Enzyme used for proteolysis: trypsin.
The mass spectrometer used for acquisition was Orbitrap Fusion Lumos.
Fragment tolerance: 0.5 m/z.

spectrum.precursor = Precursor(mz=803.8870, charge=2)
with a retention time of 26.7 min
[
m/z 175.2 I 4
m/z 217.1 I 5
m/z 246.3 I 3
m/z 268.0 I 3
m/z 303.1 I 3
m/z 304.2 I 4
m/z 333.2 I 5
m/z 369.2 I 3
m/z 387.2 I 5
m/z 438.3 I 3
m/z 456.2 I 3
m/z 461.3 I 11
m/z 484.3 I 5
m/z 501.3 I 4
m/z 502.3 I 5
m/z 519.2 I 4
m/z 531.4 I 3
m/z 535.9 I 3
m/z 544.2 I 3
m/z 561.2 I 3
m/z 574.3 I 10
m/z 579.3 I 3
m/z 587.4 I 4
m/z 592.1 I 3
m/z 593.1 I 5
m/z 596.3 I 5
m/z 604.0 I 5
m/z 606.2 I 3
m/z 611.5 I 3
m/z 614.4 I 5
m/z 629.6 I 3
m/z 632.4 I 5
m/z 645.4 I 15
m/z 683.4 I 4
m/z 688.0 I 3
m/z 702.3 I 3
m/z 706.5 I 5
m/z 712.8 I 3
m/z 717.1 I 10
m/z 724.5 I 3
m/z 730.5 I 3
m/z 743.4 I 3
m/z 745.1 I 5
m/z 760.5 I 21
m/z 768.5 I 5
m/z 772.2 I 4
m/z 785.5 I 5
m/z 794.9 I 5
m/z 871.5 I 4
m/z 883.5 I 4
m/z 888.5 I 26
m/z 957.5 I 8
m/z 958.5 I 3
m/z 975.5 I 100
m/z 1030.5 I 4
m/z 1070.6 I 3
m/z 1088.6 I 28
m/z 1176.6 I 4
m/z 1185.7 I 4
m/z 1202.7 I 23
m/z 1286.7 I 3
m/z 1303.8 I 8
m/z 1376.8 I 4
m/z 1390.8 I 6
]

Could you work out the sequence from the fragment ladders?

The precursor appears at m/z 803.8870 with charge 2+; its neutral mass is 1605.759 Da.

y series | from C-terminus | start H2O + H+ (19.018):
y1 175.2: +156.2 = R
y2 246.3: +71.1 = A
y3 333.2: +86.9 = S
y4 461.3: +128.1 = K/Q
y5 574.3: +113.0 = L/I
y6 645.4: +71.1 = A
y7 760.5: +115.1 = D
y8 888.5: +128.0 = K/Q
y9 975.5: +87.0 = S
y10 1088.6: +113.1 = L/I
y11 1202.7: +114.1 = N
y12 1303.8: +101.1 = T
y13 1390.8: +87.0 = S
End of the y ladder to MH+: 216.0 = a gap that fits D + T, or E + S (order open)

b ions read from the N-terminal end; the starting point is a proton (1.007):
b2 217.1: +216.1 = a gap that fits D + T, or E + S (order open)
b3 304.2: +87.1 = S
b5 519.2: +215.0 = a gap that fits K/Q + S, or N + T (order open)
b6 632.4: +113.2 = L/I

These steps get as far as (216.1 Da)STNLS(K/Q)DAL(K/Q)SAR, leaving the gaps open. Mass does not tell L from I, so L stands for either.

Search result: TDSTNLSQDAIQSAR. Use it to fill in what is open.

216.1 Da is TD, whose residues add up to 216.075.
Calculated mass 1605.759 Da; observed 1605.759 Da.

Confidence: very high
Matched peaks:
975.5	y9
1088.6	y10
888.5	y8
1202.7	y11
760.5	y7
645.4	y6
461.3	y4
574.3	y5
957.5	y9-H2O
1303.8	y12
1390.8	y13
333.2	y3
387.2	b4-H2O
614.4	b6-H2O
502.3	b5-NH3
217.1	b2
632.4	b6
871.5	y8-NH3
304.2	b3
501.3	b5-H2O
519.2	b5
1185.7	y11-NH3
175.2	y1
1070.6	y10-H2O
702.3	b7-NH3
1286.7	y12-NH3
743.4	y7-NH3
246.3	y2